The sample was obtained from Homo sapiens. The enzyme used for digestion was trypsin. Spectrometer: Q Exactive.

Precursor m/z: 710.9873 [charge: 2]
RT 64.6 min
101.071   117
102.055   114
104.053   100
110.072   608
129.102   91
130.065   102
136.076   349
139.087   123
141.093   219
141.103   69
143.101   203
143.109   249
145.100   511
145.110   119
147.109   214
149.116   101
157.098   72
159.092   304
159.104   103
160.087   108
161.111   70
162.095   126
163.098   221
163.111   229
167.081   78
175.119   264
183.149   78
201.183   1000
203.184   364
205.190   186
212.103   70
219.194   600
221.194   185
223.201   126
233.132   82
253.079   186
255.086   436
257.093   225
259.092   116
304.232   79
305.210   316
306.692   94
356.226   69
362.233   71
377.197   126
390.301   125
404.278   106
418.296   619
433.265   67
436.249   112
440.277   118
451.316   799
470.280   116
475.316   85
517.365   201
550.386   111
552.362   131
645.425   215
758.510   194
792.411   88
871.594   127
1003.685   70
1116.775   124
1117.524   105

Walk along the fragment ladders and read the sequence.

The precursor, m/z 710.9873 with charge state 2+, has neutral mass 1419.960 Da.

y series, C-terminal end first, starting from the mass of water plus a proton (19.018):
y1 451.316: +432.298 = K(+304.21)
y2 550.386: +99.070 = V
y? 1003.685: +453.299 = a stretch of undetermined residues
Last y -> MH+ (whole peptide): 417.28 = L/I with the terminal +304.21

b ladder as read from the N-terminus, with a proton (1.007) as the base:
b1 418.296: +417.289 = L/I with the terminal +304.21
b2 517.365: +99.069 = V
b3 645.425: +128.060 = Q
b4 758.510: +113.085 = L/I
b5 871.594: +113.084 = L/I
Remainder from the last b ion to MH+ minus water: 531.36 = a gap consistent with K(+304.21) + V

The peptide assignment is [iTRAQ8plex]-LVQLLVK[iTRAQ8plex], for which the calculated mass is 1419.964 Da. The steps do not tell L from I, so the letters chosen there are not shown by the ladders.

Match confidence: secure, 98%
Ion assignments: {"y1": 451.32, "b1": 418.30, "b3": 645.43, "b2": 517.37, "b4": 758.51, "b5": 871.59, "a1": 390.30, "imm Q": 101.07, "y2": 550.39, "y6": 1003.69}